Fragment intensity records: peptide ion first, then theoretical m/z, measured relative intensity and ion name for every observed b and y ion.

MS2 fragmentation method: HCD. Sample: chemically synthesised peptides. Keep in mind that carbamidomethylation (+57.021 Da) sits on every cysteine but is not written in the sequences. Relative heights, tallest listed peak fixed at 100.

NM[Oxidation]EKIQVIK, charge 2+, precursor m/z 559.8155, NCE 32
147.11	100	y1
260.20	63	y2
262.09	47	b2
359.27	20	y3
364.76	4	y6++
380.69	16	b6++
391.13	18	b3
429.28	7	y7++
430.22	21	b7++
487.32	29	y4
502.79	50	y8++
519.22	8	b4
600.41	50	y5
632.31	16	b5
728.50	34	y6
760.37	26	b6
857.55	62	y7
859.43	43	b7
972.52	12	b8
1004.58	2	y8

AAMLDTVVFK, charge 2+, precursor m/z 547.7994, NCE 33
143.08	30	b2
147.11	21	y1
274.12	27	b3
294.18	45	y2
387.21	2	b4
393.25	31	y3
476.76	6	y8++
492.32	8	y4
502.23	1	b5
593.37	29	y5
603.28	1	b6
702.35	1	b7
708.39	100	y6
821.48	96	y7
952.52	40	y8
1023.55	5	y9

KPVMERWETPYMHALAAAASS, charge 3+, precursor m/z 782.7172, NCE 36
106.05	32	y1
193.08	65	y2
226.15	23	b2
325.22	6	b3
528.77	5	b8++
579.29	7	b9++
585.31	5	b5
627.82	6	b10++
709.35	45	b11++
774.87	100	b12++
843.40	42	b13++
878.92	72	b14++
935.46	26	b15++
970.98	33	b16++
1006.50	24	b17++
1042.02	10	b18++

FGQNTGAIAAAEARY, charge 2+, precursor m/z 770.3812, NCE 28
182.08	1	y1
205.10	9	b2
333.16	27	b3
338.18	6	y2
409.22	26	y3
447.20	14	b4
538.26	19	y4
548.25	12	b5
604.31	1	y12++
605.27	2	b6
609.30	32	y5
668.34	4	y13++
676.30	6	b7
679.84	4	b14++
680.34	49	y6
696.85	1	y14++
751.37	100	y7
789.39	5	b8
860.43	3	b9
864.46	58	y8
931.46	2	b10
935.49	25	y9
992.52	85	y10
1002.50	1	b11
1093.56	37	y11
1207.61	33	y12
1392.69	2	y14

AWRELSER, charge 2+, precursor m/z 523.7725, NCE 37
175.12	100	y1
258.12	27	b2
272.14	3	b4++
304.16	6	y2
391.19	17	y3
395.21	12	y6++
414.22	14	b3
488.25	9	y7++
504.28	27	y4
543.27	17	b4
633.32	55	y5
656.35	16	b5
743.38	18	b6
872.43	39	b7

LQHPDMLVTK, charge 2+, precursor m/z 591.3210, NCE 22
147.11	5	y1
242.15	24	b2
248.16	7	y2
379.21	44	b3
470.75	100	y8++
534.78	6	y9++
803.43	57	y7
835.41	4	b7
934.48	9	b8
940.49	39	y8
1035.53	4	b9

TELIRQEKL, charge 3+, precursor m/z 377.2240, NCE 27
132.10	7	y1
231.10	23	b2
260.20	8	y2
307.19	1	b5++
337.20	9	y5++
344.18	2	b3
371.22	3	b6++
389.24	1	y3
393.75	36	y6++
450.29	100	y7++
499.79	2	b8++
514.81	53	y8++
517.30	1	y4
673.40	12	y5
741.43	2	b6
786.48	12	y6
870.47	1	b7

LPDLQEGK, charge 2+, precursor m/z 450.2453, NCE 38
147.11	52	y1
204.13	49	y2
211.14	16	b2
326.17	34	b3
333.18	30	y3
393.70	78	y7++
461.24	26	y4
574.32	47	y5
689.35	100	y6
786.40	38	y7

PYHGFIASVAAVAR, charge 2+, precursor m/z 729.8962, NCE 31
175.12	10	y1
246.16	3	y2
261.12	3	b2
345.22	1	y3
398.18	25	b3
416.26	3	y4
487.30	7	y5
522.27	1	b10++
586.37	5	y6
599.84	96	y12++
602.27	13	b5
673.40	19	y7
681.37	12	y13++
715.36	9	b6
744.44	51	y8
786.39	4	b7
857.52	40	y9
972.49	1	b9
1004.59	34	y10
1061.61	100	y11
1114.57	1	b11
1198.67	14	y12
1361.73	2	y13